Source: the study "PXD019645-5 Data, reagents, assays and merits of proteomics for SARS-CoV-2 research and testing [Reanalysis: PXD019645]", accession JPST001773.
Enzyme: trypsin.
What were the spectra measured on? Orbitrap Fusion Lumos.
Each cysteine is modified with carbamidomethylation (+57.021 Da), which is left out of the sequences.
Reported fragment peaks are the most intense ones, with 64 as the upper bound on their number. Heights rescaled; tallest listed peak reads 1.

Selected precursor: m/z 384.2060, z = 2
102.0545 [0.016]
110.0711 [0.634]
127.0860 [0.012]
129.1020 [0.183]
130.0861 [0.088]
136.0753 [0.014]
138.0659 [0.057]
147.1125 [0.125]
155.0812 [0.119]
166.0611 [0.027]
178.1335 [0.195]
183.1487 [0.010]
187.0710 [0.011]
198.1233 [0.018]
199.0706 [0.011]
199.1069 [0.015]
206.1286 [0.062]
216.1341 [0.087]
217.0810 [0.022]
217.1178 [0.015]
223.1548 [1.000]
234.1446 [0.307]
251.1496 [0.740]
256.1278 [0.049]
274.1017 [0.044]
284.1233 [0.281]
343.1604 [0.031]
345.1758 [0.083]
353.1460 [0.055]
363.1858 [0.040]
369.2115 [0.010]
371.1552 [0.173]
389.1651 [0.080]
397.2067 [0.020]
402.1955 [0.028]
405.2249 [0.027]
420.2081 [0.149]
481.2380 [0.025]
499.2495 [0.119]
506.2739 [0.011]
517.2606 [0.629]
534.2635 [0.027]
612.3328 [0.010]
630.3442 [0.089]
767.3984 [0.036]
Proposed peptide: HLPGESK
Confidence in the match: firm
Mods: none
Elemental formula: C33H54N10O11
Monoisotopic mass: 766.3974 Da
Matched intensity: 89%
Backbone bonds with an ion: 6 of 6
Order not fixed by the main ion series: none
Fragment annotation:
immonium E: 102.0545
immonium H: 110.0711
int. PG-CO: 127.0860
y1-H2O: 129.1020
y1-NH3: 130.0861
y1: 147.1125
int. PG: 155.0812
int. GE: 187.0710
int. ES-H2O: 199.0706
y2-H2O: 216.1341
int. ES: 217.0810
y2-NH3: 217.1178
a2: 223.1548
y2: 234.1446
b2: 251.1496
int. GES: 274.1017
int. PGE: 284.1233
y3-H2O: 345.1758
y3: 363.1858
int. PGES: 371.1552
int. LPGE: 397.2067
y4-H2O: 402.1955
b4: 405.2249
y4: 420.2081
y5-H2O: 499.2495
a5: 506.2739
y5: 517.2606
b5: 534.2635
y6-H2O: 612.3328
y6: 630.3442
p: 767.3984